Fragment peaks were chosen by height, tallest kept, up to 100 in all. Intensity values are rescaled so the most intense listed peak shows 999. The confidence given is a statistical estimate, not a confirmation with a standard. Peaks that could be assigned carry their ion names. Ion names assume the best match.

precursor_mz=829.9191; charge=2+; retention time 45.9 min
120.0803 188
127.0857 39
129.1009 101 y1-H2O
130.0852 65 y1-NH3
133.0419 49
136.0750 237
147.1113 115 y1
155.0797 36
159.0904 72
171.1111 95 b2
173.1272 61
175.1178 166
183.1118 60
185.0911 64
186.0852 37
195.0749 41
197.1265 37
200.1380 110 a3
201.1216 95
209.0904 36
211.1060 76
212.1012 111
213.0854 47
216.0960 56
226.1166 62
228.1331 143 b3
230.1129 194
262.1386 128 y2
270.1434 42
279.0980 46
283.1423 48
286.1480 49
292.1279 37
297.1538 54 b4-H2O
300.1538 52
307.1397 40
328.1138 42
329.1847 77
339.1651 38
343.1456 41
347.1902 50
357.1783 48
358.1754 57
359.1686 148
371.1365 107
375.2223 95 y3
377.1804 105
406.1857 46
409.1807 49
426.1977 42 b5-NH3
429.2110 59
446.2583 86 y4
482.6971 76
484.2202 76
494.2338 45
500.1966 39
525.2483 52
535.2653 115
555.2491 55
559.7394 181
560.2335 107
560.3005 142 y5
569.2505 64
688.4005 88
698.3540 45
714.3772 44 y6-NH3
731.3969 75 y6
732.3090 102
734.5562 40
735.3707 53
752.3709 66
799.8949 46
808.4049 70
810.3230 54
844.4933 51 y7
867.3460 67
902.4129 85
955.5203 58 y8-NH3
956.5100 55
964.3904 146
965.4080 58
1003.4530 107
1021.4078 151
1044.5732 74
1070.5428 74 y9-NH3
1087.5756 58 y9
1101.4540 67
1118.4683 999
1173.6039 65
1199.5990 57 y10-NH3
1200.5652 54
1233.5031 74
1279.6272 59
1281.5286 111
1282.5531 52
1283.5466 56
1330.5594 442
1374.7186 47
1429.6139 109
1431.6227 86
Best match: LGGSQEDQIK[+43.0058]NAIDK
Chance of being right: 90%
Other candidates: none found
Elemental formula: C68H115N21O27
Error: -2.1 ppm
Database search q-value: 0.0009
Protein's organism: Homo sapiens
Observed mass: 1657.824 Da

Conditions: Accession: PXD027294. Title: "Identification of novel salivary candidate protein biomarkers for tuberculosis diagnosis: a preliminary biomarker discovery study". This sample is of Homo sapiens origin. Saliva from people presenting with symptoms suggestive of tuberculosis was profiled by label-free shotgun proteomics to find candidate diagnostic protein biomarkers. Eleven confirmed TB cases were age-matched with eleven patients with other respiratory diseases, and pooled TB and non-TB samples were also run. Sample conditions: material: saliva. Enzyme used for proteolysis: trypsin. Measured on Q Exactive (HCD).